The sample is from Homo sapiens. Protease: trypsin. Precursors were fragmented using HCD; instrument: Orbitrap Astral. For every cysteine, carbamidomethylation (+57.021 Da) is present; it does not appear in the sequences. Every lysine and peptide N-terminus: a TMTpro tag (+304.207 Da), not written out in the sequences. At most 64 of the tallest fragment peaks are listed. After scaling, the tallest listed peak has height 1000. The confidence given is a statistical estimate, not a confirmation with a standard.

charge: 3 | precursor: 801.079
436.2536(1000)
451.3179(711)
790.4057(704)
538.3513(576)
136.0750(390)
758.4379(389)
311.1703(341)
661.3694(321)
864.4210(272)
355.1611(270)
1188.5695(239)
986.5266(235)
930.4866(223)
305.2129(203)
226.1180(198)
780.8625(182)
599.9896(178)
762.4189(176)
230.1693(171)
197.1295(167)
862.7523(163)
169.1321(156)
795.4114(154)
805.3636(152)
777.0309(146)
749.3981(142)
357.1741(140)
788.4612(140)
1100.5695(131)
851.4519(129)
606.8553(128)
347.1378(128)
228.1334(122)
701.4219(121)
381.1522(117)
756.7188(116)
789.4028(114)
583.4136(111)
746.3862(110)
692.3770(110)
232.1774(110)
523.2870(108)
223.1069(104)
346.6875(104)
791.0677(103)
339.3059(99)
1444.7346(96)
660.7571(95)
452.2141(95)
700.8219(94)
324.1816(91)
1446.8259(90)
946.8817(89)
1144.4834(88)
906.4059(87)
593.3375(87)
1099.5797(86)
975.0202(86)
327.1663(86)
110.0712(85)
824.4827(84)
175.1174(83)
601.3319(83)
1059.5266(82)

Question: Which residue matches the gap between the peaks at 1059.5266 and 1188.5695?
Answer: The gap equals 129.0429 and corresponds to glutamate (E), which has a residue mass of 129.0426.

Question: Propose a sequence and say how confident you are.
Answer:
  MPQEPVNIEEGDGYSK (prob. 99%)

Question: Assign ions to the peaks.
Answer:
136.0750	Imm-Y
169.1321	PV-CO internal
197.1295	PV internal
226.1180	PQ internal
228.1334	NI internal
305.2129	tag ion
311.1703	PVN internal
355.1611	PQE internal
357.1741	NIE internal
436.2536	b1
451.3179	y1
452.2141	PQEP internal
538.3513	y2
661.3694	b3
701.4219	y3
758.4379	y4
790.4057	b4
795.4114	precursor-NH3+++
930.4866	y6
986.5266	b6
1059.5266	y7
1100.5695	b7
1188.5695	y8

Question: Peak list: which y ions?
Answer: y1, y2, y3, y4, y6, y7 and y8.

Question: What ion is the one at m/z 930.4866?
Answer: The peak at m/z 930.4866 is the ion y6, which here means the last 6 residues (GDGYSK), charge 1+.